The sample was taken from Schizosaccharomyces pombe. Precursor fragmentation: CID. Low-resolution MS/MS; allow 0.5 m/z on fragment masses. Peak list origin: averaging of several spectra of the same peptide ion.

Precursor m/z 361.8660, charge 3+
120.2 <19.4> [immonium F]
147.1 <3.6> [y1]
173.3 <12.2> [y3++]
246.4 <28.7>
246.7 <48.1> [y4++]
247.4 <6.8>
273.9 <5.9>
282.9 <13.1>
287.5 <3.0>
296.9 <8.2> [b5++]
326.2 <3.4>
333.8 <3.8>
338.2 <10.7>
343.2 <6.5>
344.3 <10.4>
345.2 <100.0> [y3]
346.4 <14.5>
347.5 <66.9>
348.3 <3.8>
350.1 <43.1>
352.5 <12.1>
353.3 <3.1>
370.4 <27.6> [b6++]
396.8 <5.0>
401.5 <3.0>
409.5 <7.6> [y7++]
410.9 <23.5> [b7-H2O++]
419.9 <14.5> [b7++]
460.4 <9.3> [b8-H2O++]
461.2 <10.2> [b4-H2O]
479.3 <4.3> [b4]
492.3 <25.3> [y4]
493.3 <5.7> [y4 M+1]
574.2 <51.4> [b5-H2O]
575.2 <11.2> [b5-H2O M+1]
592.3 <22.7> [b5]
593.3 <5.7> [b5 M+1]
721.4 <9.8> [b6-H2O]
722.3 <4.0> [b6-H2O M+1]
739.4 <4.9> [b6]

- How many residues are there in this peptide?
  It has 9 residues.

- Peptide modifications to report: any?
  No.

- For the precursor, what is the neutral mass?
  M = (m/z − 1.00728) × 3 = 1082.576 Da.

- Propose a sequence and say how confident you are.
  EHPDLFVVK
Est. probability: 99%